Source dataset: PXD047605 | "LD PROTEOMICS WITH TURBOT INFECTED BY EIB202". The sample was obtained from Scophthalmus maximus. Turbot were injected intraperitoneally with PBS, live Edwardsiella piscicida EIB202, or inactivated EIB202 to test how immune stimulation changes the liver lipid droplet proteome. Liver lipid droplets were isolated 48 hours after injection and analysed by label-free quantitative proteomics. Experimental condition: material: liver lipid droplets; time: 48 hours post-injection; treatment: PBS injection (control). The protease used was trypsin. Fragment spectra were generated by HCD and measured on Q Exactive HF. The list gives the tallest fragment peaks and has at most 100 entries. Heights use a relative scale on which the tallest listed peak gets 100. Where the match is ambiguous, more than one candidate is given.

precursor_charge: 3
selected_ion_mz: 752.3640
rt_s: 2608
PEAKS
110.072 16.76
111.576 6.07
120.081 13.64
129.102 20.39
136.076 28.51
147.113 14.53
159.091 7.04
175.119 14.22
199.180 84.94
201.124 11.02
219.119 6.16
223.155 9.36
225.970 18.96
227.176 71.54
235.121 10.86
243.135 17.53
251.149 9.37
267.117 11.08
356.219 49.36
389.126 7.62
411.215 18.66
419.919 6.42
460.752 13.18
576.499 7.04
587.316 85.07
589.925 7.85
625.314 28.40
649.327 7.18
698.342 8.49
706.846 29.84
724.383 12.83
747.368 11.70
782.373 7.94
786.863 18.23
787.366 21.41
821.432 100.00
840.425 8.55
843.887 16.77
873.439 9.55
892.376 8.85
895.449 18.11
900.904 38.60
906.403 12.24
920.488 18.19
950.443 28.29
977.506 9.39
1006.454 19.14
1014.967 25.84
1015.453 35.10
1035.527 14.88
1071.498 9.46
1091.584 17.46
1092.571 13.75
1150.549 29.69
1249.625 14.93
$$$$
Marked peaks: H immonium at 110.072 | Y immonium at 136.076 | y1 at 175.119 | a2 at 199.180 | b2 at 227.176 | internal PH at 235.121 | internal LE at 243.135 | b3 at 356.219 | internal NNC(cam) at 389.126 | y7 2+ at 411.215 | y8 2+ at 460.752 | y5 at 587.316 | y11 2+ at 625.314 | y12-NH3 2+ at 698.342 | y12 2+ at 706.846 | y6 at 724.383 | y13 2+ at 786.863 | y13 2+ M+1 at 787.366 | y7 at 821.432 | y14 2+ at 843.887 | y15-NH3 2+ at 892.376 | y15 2+ at 900.904 | y8 at 920.488 | y16 2+ at 950.443 | b8 at 1006.454 | y17 2+ at 1014.967 | y9 at 1035.527 | y18 2+ at 1071.498 | y10 at 1150.549 | y11 at 1249.625
Proposed sequence: LLEVNNC(cam)YVDDVPHPEVSR
Reliability: confident, 99%
Mods: carbamidomethylation on C7
Formula: C97H151N27O33S
Theoretical neutral mass: 2254.0688 Da
Cleavages seen: 15 of 18
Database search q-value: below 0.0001
Precursor neutral mass: 2254.070 Da
Stretches of unproven order: P15-S18